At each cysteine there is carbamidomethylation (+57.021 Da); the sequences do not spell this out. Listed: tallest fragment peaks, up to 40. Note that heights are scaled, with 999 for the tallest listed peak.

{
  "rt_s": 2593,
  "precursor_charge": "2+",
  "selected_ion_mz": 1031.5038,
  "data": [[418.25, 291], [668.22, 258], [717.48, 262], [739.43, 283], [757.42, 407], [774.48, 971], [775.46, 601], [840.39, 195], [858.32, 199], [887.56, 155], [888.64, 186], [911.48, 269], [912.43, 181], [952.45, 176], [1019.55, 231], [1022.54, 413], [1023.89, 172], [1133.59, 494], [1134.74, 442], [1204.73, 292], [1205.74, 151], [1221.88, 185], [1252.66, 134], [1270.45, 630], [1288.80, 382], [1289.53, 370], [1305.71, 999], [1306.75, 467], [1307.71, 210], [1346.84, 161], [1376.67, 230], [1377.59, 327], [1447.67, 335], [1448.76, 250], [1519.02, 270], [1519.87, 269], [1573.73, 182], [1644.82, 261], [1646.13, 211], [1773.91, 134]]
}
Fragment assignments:
| m/z | ion |
|---|---|
| 418.25 | y4 |
| 717.48 | y7 |
| 774.48 | y8 |
| 887.56 | y9 |
| 1133.59 | y11 |
| 1204.73 | y12 |
| 1305.71 | y13 |
| 1376.67 | y14 |
| 1447.67 | y15 |
| 757.42 | b8 |
| 1288.80 | b13 |
| 1573.73 | b16 |
| 1644.82 | b17 |
| 1773.91 | b18 |
| 739.43 | b8-H2O |
| 840.39 | b9-H2O |
| 911.48 | b10-H2O |
| 1022.54 | prec-H2O++ |
| 775.46 | y8 iso1 |
| 912.43 | b10-H2O iso1 |
| 1134.74 | y11 iso1 |
| 1205.74 | y12 iso1 |
| 1306.75 | y13 iso1 |
| 1448.76 | y15 iso1 |
Best candidate: TLN[+0.9840]DVAAATADMLGDLAEAAK (0.85)
Chemical formula: C86H144N22O34S | Calculated mass: 2060.9936 Da | Precursor error: -0.3 ppm | Explained intensity: 68% | Backbone bonds with an ion: 11 of 20

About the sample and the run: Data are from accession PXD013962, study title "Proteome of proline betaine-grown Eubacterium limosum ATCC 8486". Sample: Eubacterium limosum. Sample conditions: strain: ATCC 8486; material: cells; medium: defined medium with 50 mM proline betaine; treatment: growth substrate proline betaine. Proteins were subjected to digestion with trypsin. The peptides were measured on Orbitrap Fusion. Low-resolution MS/MS; allow 0.5 m/z on fragment masses.